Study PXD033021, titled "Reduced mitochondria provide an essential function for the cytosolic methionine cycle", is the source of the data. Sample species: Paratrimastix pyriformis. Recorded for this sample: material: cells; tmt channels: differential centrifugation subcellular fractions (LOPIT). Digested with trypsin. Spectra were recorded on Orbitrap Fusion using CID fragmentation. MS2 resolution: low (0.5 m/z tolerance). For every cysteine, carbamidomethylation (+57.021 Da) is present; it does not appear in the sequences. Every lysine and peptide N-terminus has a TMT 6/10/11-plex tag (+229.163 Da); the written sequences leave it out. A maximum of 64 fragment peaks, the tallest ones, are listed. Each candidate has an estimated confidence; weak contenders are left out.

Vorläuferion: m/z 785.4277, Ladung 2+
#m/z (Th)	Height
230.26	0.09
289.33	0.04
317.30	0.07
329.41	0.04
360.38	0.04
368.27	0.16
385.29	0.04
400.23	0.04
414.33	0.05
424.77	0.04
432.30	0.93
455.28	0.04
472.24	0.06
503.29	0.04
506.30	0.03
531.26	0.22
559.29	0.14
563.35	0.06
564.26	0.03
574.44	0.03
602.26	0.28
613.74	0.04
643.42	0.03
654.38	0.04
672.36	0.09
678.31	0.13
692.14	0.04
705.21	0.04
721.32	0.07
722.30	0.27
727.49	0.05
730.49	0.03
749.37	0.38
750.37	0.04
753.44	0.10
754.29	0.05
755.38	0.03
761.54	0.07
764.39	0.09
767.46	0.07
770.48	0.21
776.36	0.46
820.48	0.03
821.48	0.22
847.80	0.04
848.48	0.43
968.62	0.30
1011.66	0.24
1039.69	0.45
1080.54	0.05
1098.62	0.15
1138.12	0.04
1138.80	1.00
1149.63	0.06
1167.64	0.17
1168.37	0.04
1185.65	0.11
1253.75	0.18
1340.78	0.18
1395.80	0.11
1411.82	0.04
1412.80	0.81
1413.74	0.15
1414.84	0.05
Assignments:
y(3) +PIR: 385.29
y(4) +S: 472.24
y(5) +S: 559.29
y(6) +Y: 722.30
y(7) +V: 821.48
y(8) +F: 968.62
y(9) +A: 1039.69
y(10) +V: 1138.80
y(11) +D: 1253.75
b(1) +S: 317.30
b(2) +D: 432.30
b(3) +V: 531.26
b(4) +A: 602.26
b(5) +F: 749.37
b(6) +V: 848.48
b(7) +Y: 1011.66
b(8) +S: 1098.62
b(9) +S: 1185.65
b(11) +PI: 1395.80
y(3)-NH3: 368.27
y(4)-NH3: 455.28
b(2)-H2O: 414.33
b(8)-H2O: 1080.54
b(9)-H2O: 1167.64
a(1): 289.33
a(3): 503.29
a(4): 574.44
a(5): 721.32
a(6): 820.48
parent-H2O^2+: 776.36
b(5) isotope: 750.37
Best candidate: SDVAFVYSSPIR
Probability correct: 99%
Calculated mass: 1568.8401 Da | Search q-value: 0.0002 | Protein's organism: Paratrimastix pyriformis | Measured neutral mass: 1568.841 Da | Order taken from the database: P10-I11